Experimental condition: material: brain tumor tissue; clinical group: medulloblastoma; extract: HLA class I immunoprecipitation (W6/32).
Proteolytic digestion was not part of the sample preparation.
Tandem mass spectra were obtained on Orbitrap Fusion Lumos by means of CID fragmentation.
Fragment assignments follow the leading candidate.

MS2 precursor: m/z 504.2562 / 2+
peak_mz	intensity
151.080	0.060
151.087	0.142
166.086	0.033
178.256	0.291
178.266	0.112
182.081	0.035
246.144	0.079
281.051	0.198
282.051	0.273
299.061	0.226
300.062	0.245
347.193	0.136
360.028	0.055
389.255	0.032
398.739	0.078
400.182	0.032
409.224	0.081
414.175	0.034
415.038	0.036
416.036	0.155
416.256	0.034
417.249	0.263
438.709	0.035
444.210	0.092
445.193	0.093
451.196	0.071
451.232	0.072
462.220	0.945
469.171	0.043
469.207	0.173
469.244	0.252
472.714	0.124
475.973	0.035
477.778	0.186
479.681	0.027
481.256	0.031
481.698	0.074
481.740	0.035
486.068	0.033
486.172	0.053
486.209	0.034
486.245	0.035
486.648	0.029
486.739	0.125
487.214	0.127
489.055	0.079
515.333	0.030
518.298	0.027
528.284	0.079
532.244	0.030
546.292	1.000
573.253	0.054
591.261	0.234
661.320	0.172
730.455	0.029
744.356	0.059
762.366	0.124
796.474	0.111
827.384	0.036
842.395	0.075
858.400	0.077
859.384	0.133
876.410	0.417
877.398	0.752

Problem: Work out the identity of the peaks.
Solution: {"y_2 +NL": 246.14, "y_3 +T": 347.19, "y_4 +D": 462.22, "y_5 +E": 591.26, "b_4": 417.25, "b_5 +E": 546.29, "b_6 +D": 661.32, "b_7 +T": 762.37, "b_8 +N": 876.41, "y_4-H2O": 444.21, "y_4-NH3": 445.19, "y_5-H2O": 573.25, "b_5-H2O": 528.28, "b_7-H2O": 744.36, "b_8-H2O": 858.40, "b_8-NH3": 859.38, "a_4": 389.26, "a_5": 518.30}

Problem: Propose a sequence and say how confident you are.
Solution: VGLFEDTNL - high

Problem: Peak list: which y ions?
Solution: y2, y3, y4 and y5.